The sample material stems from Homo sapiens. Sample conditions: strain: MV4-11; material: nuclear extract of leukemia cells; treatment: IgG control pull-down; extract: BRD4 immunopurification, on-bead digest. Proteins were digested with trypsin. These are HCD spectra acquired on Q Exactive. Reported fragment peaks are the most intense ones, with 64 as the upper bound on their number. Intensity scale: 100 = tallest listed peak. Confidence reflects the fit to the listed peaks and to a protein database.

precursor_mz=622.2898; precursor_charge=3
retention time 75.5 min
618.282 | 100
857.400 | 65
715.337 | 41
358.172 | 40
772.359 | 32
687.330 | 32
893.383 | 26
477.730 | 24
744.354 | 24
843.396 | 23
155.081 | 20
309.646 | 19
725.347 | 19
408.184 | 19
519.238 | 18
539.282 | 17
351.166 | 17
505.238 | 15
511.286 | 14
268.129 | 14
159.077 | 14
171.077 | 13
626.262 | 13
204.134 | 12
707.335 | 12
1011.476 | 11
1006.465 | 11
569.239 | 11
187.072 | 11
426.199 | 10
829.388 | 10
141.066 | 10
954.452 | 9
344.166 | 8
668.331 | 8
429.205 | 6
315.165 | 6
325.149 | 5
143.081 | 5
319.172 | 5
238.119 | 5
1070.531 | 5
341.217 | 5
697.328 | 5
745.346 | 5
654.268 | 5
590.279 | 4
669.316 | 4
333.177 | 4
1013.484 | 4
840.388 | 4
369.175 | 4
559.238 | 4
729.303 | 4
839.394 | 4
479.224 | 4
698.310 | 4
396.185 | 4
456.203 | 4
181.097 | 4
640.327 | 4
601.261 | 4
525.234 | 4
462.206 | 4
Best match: GPP[+15.9949]GPM[+15.9949]GP[+15.9949]P[+15.9949]GLAGPP[+15.9949]GESGR, 0.45; else GPP[+15.9949]GP[+15.9949]MGP[+15.9949]P[+15.9949]GLAGPP[+15.9949]GESGR, 0.20; else something else, 0.35
Observed mass: 1863.848 Da
Peaks accounted for, taking the likeliest candidate:
618.282 | 100 = y6
857.400 | 65 = unknown
715.337 | 41 = y7
358.172 | 40 = y7^2+
772.359 | 32 = y8
687.330 | 32 = unknown
893.383 | 26 = unknown
477.730 | 24 = unknown
744.354 | 24 = unknown
843.396 | 23 = y9
155.081 | 20 = b2
309.646 | 19 = y6^2+
725.347 | 19 = unknown
408.184 | 19 = unknown
519.238 | 18 = unknown
539.282 | 17 = unknown
351.166 | 17 = unknown
505.238 | 15 = y5
511.286 | 14 = unknown
268.129 | 14 = b3
159.077 | 14 = internal GE-CO
171.077 | 13 = internal P[+15.9949]G
626.262 | 13 = b7
204.134 | 12 = unknown
707.335 | 12 = unknown
1011.476 | 11 = unknown
1006.465 | 11 = unknown
569.239 | 11 = b6
187.072 | 11 = internal GE
426.199 | 10 = unknown
829.388 | 10 = unknown
141.066 | 10 = unknown
954.452 | 9 = unknown
344.166 | 8 = unknown
668.331 | 8 = unknown
429.205 | 6 = unknown
315.165 | 6 = unknown
325.149 | 5 = b4
143.081 | 5 = internal P[+15.9949]G-CO
319.172 | 5 = y3
238.119 | 5 = unknown
1070.531 | 5 = unknown
341.217 | 5 = unknown
697.328 | 5 = y7-H2O
745.346 | 5 = unknown
654.268 | 5 = unknown
590.279 | 4 = unknown
669.316 | 4 = unknown
333.177 | 4 = unknown
1013.484 | 4 = unknown
840.388 | 4 = unknown
369.175 | 4 = unknown
559.238 | 4 = unknown
729.303 | 4 = unknown
839.394 | 4 = unknown
479.224 | 4 = unknown
698.310 | 4 = y7-NH3
396.185 | 4 = unknown
456.203 | 4 = unknown
181.097 | 4 = unknown
640.327 | 4 = unknown
601.261 | 4 = y6-NH3
525.234 | 4 = unknown
462.206 | 4 = unknown